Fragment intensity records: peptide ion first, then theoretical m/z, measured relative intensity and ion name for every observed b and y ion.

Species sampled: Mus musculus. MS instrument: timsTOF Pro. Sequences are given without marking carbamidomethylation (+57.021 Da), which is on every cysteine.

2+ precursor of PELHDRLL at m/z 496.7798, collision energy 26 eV
MZ 340.1867 INT 238 b3
MZ 401.2871 INT 165 y3
MZ 477.2456 INT 238 b4
MZ 516.3140 INT 771 y4
MZ 592.2725 INT 179 b5
MZ 653.3729 INT 771 y5
MZ 748.3737 INT 189 b6
MZ 766.4570 INT 999 y6
MZ 861.4577 INT 119 b7
MZ 895.4996 INT 582 y7

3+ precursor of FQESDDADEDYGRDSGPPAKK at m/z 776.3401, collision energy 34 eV
MZ 405.1768 INT 394 b3
MZ 506.7803 INT 656 y10++
MZ 607.2358 INT 474 b5
MZ 710.3468 INT 706 y13++
MZ 799.4308 INT 222 y8
MZ 803.3788 INT 596 y15++
MZ 822.3082 INT 404 b14++
MZ 908.3268 INT 636 b8
MZ 918.4058 INT 999 y17++
MZ 961.9218 INT 525 y18++
MZ 991.3878 INT 605 b18++
MZ 1026.4431 INT 848 y19++

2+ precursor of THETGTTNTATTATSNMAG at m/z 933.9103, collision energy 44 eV
MZ 469.2041 INT 240 b4
MZ 479.1919 INT 822 y5
MZ 580.2396 INT 885 y6
MZ 627.2733 INT 696 b6
MZ 651.2767 INT 948 y7
MZ 728.3210 INT 126 b7
MZ 752.3243 INT 594 y8
MZ 842.3639 INT 835 b8
MZ 853.3720 INT 999 y9
MZ 924.4091 INT 303 y10
MZ 943.4116 INT 999 b9
MZ 1014.4487 INT 493 b10

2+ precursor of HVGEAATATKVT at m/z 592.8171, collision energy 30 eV
MZ 347.2289 INT 490 y3
MZ 423.1987 INT 656 b4
MZ 448.2766 INT 548 y4
MZ 494.2358 INT 343 b5
MZ 565.2729 INT 911 b6
MZ 620.3614 INT 460 y6
MZ 666.3206 INT 813 b7
MZ 691.3985 INT 460 y7
MZ 737.3577 INT 999 b8
MZ 762.4356 INT 783 y8
MZ 838.4053 INT 627 b9
MZ 891.4782 INT 343 y9
MZ 948.4996 INT 696 y10
MZ 966.5003 INT 186 b10
MZ 1047.5681 INT 450 y11

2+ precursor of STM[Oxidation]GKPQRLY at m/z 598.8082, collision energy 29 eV
MZ 295.1652 INT 384 y2
MZ 336.1224 INT 449 b3
MZ 393.1439 INT 434 b4
MZ 451.2664 INT 485 y3
MZ 521.2388 INT 999 b5
MZ 579.3250 INT 601 y4
MZ 676.3777 INT 789 y5
MZ 861.4941 INT 666 y7
MZ 1008.5295 INT 384 y8

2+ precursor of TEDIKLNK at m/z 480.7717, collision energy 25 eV
MZ 346.1245 INT 312 b3
MZ 459.2086 INT 762 b4
MZ 502.3347 INT 637 y4
MZ 615.4188 INT 999 y5
MZ 730.4457 INT 824 y6
MZ 814.4305 INT 712 b7
MZ 859.4883 INT 500 y7